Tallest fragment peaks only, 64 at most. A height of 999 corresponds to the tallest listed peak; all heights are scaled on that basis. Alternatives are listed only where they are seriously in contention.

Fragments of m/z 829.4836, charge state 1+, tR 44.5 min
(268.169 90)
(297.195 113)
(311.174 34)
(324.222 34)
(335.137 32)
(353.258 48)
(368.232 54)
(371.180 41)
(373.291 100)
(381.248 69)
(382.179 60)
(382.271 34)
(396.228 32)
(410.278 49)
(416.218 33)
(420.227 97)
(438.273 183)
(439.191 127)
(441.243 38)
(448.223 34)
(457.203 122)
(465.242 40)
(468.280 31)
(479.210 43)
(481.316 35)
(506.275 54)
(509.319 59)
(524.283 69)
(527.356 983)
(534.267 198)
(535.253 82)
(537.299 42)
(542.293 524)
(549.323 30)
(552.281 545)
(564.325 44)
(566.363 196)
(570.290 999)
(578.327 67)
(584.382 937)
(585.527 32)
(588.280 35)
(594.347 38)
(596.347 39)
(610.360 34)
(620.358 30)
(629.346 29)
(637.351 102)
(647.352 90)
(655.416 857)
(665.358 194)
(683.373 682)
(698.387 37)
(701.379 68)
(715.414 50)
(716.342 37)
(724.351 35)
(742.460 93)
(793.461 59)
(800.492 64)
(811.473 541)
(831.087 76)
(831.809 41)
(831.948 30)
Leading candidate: SSAGPGLLK
Conf.: 99%
Molecular formula: C36H64N10O12
Calculated monoisotopic mass: 828.4705 Da
Precursor mass error: +7.0 ppm
Order not fixed by the main ion series: P5-G6
Fragment assignments:
268.169  int(PGL)
373.291  y3
381.248  int(PGLL)
382.179  b5-H2O
439.191  b6-H2O
457.203  b6
527.356  y5
542.293  a7
552.281  b7-H2O
570.290  b7
584.382  y6
655.416  y7
665.358  b8-H2O
683.373  b8
742.460  y8
811.473  precursor-H2O

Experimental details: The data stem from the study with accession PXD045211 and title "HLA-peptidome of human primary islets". Material from Homo sapiens was analysed. Experimental condition: material: pancreatic islets; clinical group: non-diabetic donor; treatment: none (untreated); extract: HLA class I-bound peptides (W6/32 immunoprecipitation). Digestion protocol: none (no protease). Acquisition instrument: timsTOF SCP.